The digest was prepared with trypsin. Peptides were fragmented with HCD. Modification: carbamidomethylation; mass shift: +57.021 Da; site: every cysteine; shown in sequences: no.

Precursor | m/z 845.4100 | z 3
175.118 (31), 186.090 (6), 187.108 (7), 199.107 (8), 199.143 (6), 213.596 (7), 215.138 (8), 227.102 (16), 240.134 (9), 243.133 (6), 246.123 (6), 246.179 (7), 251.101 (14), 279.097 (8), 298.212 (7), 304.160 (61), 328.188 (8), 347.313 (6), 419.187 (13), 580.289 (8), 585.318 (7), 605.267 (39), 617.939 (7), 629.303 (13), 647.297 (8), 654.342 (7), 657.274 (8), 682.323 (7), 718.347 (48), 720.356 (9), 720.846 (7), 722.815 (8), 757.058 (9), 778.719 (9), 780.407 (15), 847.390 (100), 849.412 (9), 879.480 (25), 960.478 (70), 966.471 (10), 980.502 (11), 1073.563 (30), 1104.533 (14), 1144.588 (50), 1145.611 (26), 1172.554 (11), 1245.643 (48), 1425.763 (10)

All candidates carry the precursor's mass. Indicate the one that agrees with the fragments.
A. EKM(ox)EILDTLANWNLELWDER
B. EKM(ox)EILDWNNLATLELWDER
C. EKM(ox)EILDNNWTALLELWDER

Option C. The matched b and y ions number 8 for A, 9 for B and 11 for C.

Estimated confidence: near certain, 99%
Fragment annotation: 847.39 [y6]; 960.48 [y7]; 304.16 [y2]; 1144.59 [y9]; 718.35 [y5]; 1245.64 [y10]; 605.27 [y4]; 175.12 [y1]; 1073.56 [y8]; 419.19 [y3]; 629.30 [b5-H2O]; 240.13 [b2-H2O]; 722.82 [b12-NH3 2+]; 215.14 [internal EI-CO]; 647.30 [b5]; 298.21 [internal ALL]; 243.13 [internal EI]